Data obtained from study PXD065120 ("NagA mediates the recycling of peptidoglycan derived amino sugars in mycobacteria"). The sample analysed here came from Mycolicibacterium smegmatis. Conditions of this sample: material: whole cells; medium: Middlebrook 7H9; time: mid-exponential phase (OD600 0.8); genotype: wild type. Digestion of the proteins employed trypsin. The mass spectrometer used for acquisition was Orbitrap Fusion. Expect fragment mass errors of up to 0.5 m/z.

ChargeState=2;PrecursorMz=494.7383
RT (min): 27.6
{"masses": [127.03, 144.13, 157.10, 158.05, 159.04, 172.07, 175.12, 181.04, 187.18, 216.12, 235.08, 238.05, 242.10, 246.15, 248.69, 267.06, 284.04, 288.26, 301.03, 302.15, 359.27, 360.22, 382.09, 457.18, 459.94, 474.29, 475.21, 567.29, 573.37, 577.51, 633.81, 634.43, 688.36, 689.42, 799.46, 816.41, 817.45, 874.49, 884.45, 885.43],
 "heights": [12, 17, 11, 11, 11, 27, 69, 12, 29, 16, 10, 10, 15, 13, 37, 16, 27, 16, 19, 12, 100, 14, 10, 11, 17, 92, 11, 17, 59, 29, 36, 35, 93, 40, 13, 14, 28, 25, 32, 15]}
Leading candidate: NGEDVDALR [firm]
PTMs: none
Formula: C39H65N13O17
Theoretical neutral mass: 987.4621 Da
Error: -0.1 ppm
Share of listed intensity explained: 62%
Cleavages seen: 8 of 8
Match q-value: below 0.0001
Taxon: Mycolicibacterium smegmatis
Measured neutral mass: 987.462 Da
Stretches of unproven order: none
Annotated peaks: 359.27 -> y3, 688.36 -> y6, 474.29 -> y4, 175.12 -> y1, 573.37 -> y5, 689.42 -> y6 isotope, 817.45 -> y7, 284.04 -> b3-NH3, 172.07 -> b2, 874.49 -> y8, 301.03 -> b3, 144.13 -> a2, 288.26 -> y2, 360.22 -> y3 isotope, 799.46 -> y7-H2O, 158.05 -> y1-NH3, 475.21 -> y4 isotope, 157.10 -> y1-H2O